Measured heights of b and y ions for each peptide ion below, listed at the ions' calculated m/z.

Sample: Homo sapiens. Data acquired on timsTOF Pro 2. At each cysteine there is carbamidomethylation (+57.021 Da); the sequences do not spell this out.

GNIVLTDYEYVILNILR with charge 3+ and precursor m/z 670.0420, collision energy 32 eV
[288.203,39%] (y2)
[628.414,62%] (y5)
[741.498,100%] (y6)
[840.567,64%] (y7)
[1003.630,64%] (y8)
[1132.672,92%] (y9)
[1295.736,33%] (y10)

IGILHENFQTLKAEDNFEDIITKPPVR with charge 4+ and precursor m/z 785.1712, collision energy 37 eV
[284.197,51%] (b3)
[349.221,9%] (y6++)
[371.240,16%] (y3)
[397.281,17%] (b4)
[405.763,68%] (y7++)
[462.305,34%] (y8++)
[462.751,18%] (b8++)
[468.293,100%] (y4)
[519.819,21%] (y9++)
[526.780,44%] (b9++)
[534.340,17%] (b5)
[584.340,66%] (y10++)
[596.388,32%] (y5)
[663.382,26%] (b6)
[697.436,98%] (y6)
[714.896,18%] (y12++)
[772.409,34%] (y13++)
[777.425,20%] (b7)
[810.520,7%] (y7)
[836.931,23%] (y14++)
[872.449,79%] (y15++)
[912.468,71%] (b16++)
[923.604,20%] (y8)
[936.497,19%] (y16++)
[986.002,7%] (b17++)
[1038.631,16%] (y9)
[1043.563,8%] (y18++)
[1050.523,34%] (b18++)
[1108.037,50%] (b19++)
[1153.600,17%] (b10)
[1164.579,7%] (b20++)
[1302.669,42%] (y22++)
[1428.785,17%] (y12)

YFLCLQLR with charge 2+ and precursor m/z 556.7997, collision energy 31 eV
[288.203,27%] (y2)
[311.139,38%] (b2)
[416.262,20%] (y3)
[424.223,31%] (b3)
[529.346,57%] (y4)
[689.376,100%] (y5)
[802.460,89%] (y6)
[949.529,16%] (y7)

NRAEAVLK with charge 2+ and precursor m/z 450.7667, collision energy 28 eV
[271.151,11%] (b2)
[342.188,16%] (b3)
[359.265,24%] (y3)
[471.231,23%] (b4)
[542.268,100%] (b5)
[641.337,44%] (b6)
[754.421,24%] (b7)
[786.483,4%] (y7)

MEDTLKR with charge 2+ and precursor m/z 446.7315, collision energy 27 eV
[261.090,40%] (b2)
[376.117,40%] (b3)
[416.298,100%] (y3)
[517.346,64%] (y4)
[632.373,62%] (y5)
[761.415,38%] (y6)